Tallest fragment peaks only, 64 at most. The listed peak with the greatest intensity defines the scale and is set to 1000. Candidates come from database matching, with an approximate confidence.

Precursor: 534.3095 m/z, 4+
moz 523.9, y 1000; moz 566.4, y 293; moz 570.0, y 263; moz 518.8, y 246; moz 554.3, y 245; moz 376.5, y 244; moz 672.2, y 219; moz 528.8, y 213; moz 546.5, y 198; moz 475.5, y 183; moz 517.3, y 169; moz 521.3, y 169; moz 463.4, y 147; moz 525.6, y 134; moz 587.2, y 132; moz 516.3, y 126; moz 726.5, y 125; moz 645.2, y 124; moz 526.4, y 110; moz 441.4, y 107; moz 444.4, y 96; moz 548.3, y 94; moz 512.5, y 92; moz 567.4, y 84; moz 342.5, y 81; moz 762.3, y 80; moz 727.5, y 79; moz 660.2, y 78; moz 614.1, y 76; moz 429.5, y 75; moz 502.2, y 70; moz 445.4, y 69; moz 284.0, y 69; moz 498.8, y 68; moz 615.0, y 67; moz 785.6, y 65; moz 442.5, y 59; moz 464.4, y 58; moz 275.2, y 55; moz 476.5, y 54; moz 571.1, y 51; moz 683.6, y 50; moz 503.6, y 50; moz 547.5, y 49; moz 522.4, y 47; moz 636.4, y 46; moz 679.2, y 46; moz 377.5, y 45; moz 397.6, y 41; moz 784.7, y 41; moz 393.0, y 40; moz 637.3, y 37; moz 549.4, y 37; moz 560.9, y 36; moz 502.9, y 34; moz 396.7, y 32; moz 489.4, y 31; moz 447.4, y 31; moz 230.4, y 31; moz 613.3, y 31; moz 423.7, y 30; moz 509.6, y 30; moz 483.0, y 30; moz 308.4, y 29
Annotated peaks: y4++ = 342.5, y1 = 376.5, y1 isotope = 377.5, b2 = 429.5, y2 = 475.5, y2 isotope = 476.5, y3 = 546.5, y3 isotope = 547.5, b13+++ = 554.3, b3 = 566.4, b3 isotope = 567.4, b10++ = 645.2, y10++ = 672.2, y4 = 683.6, b11++ = 726.5
Sequence: AK[TMT6plex]HPEATVPQYHAVK[TMT6plex]
Chance of being right: 99%
Mods: a TMT 6/10/11-plex tag on K2 and a TMT 6/10/11-plex tag on K15
Monoisotopic mass: 2133.2101 Da
Matched intensity: 30%
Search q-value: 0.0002
From protein: Integrin alpha-7 (Itga7, Q61738)
Taxon: Mus musculus
Residues the ladder does not order: A1-K2, P4-E5, A6-Q10

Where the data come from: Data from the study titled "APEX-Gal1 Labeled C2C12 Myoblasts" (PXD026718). Biological source: Mus musculus. The study looks for cell-surface interaction partners of the glycan binding protein galectin-1 in mouse myoblasts, since these interactions influence myogenic differentiation. A proximity labeling (APEX) galectin-1 construct biotinylated nearby proteins, which were enriched on streptavidin and quantified by TMT-multiplexed LC-MS/MS. Sample conditions: strain: C2C12; material: myoblast cells; treatment: APEX-galectin-1 proximity labeling; extract: streptavidin enrichment of biotinylated proteins. The protease here was trypsin. Fragmentation: CID; instrument: Orbitrap Fusion. Fragment m/z values are accurate only to about 0.5.